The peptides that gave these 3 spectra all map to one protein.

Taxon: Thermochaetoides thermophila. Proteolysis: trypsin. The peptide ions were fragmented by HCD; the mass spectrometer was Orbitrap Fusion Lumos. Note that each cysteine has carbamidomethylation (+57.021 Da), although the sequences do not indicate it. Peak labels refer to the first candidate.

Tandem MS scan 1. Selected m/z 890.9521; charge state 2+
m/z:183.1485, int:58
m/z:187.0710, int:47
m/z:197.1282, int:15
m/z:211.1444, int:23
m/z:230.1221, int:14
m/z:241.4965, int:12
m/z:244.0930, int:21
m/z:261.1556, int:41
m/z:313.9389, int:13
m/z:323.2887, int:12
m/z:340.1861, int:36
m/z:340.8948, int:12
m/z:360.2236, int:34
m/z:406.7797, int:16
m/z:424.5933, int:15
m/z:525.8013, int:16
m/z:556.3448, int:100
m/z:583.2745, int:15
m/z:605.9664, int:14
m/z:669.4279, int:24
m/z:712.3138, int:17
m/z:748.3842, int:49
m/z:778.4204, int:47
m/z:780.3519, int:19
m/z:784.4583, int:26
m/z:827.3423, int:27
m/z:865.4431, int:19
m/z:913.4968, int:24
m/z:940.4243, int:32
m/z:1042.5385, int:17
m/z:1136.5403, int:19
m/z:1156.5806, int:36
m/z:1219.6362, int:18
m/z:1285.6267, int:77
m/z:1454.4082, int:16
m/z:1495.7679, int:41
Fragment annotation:
183.1485 internal PI-CO
187.0710 b2
197.1282 internal VP
211.1444 internal PI
244.0930 internal EN
261.1556 y2
340.1861 internal PIE
360.2236 y3
556.3448 y5
583.2745 internal PIENE
669.4279 y6
712.3138 internal PIENEE
748.3842 y13(2+)
784.4583 y7
913.4968 y8
1042.5385 y9
1156.5806 y10
1285.6267 y11
1495.7679 y13
Candidates:
- GEVPIENEEDLPVVNK [firm, 99%]

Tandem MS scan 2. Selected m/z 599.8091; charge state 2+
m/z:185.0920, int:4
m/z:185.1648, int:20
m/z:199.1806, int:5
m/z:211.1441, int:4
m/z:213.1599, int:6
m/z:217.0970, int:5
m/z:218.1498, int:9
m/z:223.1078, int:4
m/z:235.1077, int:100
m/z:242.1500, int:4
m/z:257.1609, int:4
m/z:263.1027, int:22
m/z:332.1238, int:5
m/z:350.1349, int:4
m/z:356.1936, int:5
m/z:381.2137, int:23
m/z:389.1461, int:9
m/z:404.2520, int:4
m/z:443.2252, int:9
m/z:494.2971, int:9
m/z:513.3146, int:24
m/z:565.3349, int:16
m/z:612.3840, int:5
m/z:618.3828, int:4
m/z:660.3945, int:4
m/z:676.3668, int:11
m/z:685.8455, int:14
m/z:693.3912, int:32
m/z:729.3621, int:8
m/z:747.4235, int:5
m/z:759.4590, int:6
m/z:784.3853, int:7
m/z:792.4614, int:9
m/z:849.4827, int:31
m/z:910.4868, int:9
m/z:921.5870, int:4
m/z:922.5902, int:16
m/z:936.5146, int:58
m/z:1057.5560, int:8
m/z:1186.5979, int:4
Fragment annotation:
218.1498 y2
235.1077 a2
263.1027 b2
332.1238 b3-H2O
350.1349 b3
356.1936 internal GVQA
381.2137 y3
389.1461 b4-H2O
494.2971 y4
565.3349 y5
676.3668 y6-NH3
693.3912 y6
792.4614 y7
849.4827 y8
936.5146 y9
Candidates:
- DFSGVQAIYAK [firm, 99%]

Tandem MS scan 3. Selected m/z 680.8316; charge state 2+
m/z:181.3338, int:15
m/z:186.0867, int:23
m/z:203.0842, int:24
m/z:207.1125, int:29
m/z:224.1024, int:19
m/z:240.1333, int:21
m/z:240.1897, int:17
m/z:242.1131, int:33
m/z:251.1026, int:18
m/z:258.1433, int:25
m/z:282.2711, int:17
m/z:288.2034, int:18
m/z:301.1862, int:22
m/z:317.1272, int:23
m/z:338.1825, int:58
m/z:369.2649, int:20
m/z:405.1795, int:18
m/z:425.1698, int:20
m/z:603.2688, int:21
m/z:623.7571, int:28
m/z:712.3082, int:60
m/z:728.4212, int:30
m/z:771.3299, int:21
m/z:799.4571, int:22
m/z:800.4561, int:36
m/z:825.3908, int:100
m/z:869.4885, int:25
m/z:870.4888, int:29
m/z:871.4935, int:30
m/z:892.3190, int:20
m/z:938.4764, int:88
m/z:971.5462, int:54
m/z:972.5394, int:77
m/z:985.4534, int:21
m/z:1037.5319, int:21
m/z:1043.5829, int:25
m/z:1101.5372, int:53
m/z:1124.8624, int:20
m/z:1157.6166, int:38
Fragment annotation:
242.1131 b3-H2O
338.1825 y2
405.1795 b4-H2O
712.3082 y5
825.3908 y6
938.4764 y7
1101.5372 y8
Candidates:
- ASTYLLQMDYR [firm, 99%]

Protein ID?
Putative complex I protein (CTHT_0052220, G0SDL6, Chaetomium thermophilum).

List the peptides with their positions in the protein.
ASTYLLQMDYR (433-443), DFSGVQAIYAK (448-458), GEVPIENEEDLPVVNK (462-477).

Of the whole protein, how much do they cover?
Covered: 38 of 818 residues = 5%.